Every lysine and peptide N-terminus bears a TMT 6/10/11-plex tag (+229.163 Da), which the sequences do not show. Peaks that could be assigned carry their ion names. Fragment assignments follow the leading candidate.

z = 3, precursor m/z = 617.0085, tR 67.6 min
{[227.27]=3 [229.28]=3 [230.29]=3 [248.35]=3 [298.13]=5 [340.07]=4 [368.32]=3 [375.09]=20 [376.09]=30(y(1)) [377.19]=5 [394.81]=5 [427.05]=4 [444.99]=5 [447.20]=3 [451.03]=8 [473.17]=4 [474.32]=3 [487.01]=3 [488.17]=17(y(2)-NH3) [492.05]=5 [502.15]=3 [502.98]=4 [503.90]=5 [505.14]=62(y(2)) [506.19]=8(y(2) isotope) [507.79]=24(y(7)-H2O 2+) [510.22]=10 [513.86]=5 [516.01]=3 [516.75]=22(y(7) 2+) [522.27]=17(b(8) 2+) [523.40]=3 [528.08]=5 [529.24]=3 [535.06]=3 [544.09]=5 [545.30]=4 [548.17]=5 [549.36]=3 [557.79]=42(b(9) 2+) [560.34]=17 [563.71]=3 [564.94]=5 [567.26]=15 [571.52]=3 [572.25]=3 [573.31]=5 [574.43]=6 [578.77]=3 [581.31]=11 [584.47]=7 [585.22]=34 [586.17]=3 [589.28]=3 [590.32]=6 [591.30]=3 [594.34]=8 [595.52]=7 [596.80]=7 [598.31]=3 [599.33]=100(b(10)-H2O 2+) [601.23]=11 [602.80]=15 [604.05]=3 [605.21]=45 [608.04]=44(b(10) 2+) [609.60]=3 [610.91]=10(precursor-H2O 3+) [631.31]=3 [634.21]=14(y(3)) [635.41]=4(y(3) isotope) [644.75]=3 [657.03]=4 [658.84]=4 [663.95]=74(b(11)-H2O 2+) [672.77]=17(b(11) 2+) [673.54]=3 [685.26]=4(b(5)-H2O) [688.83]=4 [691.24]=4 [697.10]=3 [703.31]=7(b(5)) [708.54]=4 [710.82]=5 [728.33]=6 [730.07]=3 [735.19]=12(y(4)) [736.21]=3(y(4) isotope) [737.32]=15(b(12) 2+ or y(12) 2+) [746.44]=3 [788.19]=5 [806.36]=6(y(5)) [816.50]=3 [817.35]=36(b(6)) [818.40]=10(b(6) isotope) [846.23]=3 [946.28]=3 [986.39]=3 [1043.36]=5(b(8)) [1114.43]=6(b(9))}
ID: FVGGLNPEATEEK (very high)
Mods: only the fixed ones
Calculated mass: 1848.0035 Da
Error: +0.1 ppm
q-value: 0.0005
Precursor neutral mass: 1848.004 Da

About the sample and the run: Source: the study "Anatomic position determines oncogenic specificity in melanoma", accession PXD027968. Species of origin: Homo sapiens. Recorded for this sample: strain: WM3918; material: melanoma cells; genotype: CRKL overexpression; extract: anti-V5 immunoprecipitation; multiplexed groups: V5-tagged CRKL bait (6 replicates) and untagged CRKL control (5 replicates). Enzymatic digestion was performed using trypsin. Acquisition details: instrument Orbitrap Fusion Lumos, fragmentation CID. The fragment scans are low resolution (about ±0.5 m/z).